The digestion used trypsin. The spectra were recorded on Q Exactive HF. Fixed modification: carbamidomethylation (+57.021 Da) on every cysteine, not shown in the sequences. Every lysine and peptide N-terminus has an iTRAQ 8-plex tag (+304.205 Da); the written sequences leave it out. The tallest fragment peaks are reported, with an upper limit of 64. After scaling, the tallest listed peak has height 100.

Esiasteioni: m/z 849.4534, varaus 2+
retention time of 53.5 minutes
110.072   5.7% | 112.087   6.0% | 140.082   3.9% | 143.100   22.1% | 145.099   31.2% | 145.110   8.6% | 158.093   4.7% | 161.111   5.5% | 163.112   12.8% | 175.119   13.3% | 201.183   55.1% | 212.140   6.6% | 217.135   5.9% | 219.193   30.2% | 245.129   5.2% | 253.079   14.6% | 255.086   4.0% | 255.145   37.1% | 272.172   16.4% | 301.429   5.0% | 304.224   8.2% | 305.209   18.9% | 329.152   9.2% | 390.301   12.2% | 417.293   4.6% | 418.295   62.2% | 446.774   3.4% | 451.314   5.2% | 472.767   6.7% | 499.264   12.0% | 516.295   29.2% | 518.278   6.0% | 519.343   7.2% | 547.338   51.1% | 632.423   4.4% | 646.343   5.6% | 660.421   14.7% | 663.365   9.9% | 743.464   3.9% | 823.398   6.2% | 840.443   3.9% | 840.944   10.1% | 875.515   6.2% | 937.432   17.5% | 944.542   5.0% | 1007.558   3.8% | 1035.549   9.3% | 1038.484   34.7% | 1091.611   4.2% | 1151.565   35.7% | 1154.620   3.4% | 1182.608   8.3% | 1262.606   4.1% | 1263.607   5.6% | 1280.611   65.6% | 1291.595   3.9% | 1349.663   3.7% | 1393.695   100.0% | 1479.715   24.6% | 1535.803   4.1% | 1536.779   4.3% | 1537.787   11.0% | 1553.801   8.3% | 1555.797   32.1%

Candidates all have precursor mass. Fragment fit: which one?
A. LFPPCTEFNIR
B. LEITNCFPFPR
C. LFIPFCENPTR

Answer: B

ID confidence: 0.99
Marked peaks:
- 112.087: immonium R-NH3
- 158.093: y1-NH3+
- 175.119: y1+
- 217.135: internal FP-CO
- 245.129: internal FP
- 255.145: y2-NH3+
- 272.172: y2+
- 390.301: a1+
- 418.295: b1+
- 499.264: y4-NH3+
- 516.295: y4+
- 519.343: a2+
- 547.338: b2+
- 632.423: a3+
- 646.343: y5-NH3+
- 660.421: b3+
- 663.365: y5+
- 743.464: b4-H2O+
- 823.398: y6+
- 840.443: parent-H2O++
- 840.944: parent-NH3++
- 875.515: b5+
- 937.432: y7+
- 1035.549: b6+
- 1038.484: y8+
- 1151.565: y9+
- 1154.620: a7+
- 1182.608: b7+
- 1262.606: y10-H2O+
- 1263.607: y10-NH3+
- 1280.611: y10+